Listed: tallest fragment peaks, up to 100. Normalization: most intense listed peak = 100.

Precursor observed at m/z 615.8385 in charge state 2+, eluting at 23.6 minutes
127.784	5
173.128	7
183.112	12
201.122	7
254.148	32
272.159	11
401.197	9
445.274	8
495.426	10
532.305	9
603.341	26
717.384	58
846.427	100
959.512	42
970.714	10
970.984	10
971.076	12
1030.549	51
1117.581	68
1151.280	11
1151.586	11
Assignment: ISALENASNALK
Est. probability: 0.99
Molecular formula: C52H91N15O19 | Precursor mass error: +0.7 ppm | Cleavages seen: 8 of 11 | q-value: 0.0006
Ion assignments: a2 at 173.128, b2-H2O at 183.112, b2 at 201.122, b3-H2O at 254.148, b3 at 272.159, y4 at 445.274, y5 at 532.305, y6 at 603.341, y7 at 717.384, y8 at 846.427, y9 at 959.512, y10 at 1030.549, y11 at 1117.581

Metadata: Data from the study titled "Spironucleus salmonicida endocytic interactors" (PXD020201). Species: Spironucleus salmonicida. Experimental condition: extract: native anti-HA co-immunoprecipitation eluate. Protease: trypsin. Instrument = Orbitrap Fusion Lumos.